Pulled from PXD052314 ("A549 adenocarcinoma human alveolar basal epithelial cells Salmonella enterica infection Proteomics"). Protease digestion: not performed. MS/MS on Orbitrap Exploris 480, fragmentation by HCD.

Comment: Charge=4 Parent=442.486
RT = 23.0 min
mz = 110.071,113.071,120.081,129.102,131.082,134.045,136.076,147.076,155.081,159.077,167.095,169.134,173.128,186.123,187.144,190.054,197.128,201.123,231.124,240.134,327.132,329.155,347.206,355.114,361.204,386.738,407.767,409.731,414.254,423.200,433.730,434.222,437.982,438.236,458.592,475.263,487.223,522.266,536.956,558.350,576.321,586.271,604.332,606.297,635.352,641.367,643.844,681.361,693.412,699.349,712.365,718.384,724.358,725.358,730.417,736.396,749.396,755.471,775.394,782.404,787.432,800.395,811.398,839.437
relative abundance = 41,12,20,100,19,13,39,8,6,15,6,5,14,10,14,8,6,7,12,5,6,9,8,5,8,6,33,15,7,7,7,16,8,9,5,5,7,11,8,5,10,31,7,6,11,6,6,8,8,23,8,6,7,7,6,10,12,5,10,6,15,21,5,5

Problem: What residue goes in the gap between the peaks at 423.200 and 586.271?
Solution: A gap of 163.071 fits tyrosine (Y), residue mass 163.063.

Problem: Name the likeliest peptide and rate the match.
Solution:
  GTGKHGTSLKTLYRTM[Oxidation] (confident, 99%)

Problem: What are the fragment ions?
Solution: imm H (110.07); a2 (131.08); imm Y (136.08); b2 (159.08); y3 (423.20); precursor-H2O++++ (437.98); precursor-NH3++++ (438.24); b10-H2O++ (475.26); y4-CH4SO (522.27); y14+++ (536.96); y4 (586.27); y5-CH4SO (635.35); y11++ (643.84); y5 (699.35); y12++ (712.37); y6-CH4SO (736.40); y6 (800.40); b9 (839.44)

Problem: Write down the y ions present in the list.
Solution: y3, y4, y5, y6, y11, y12 and y14.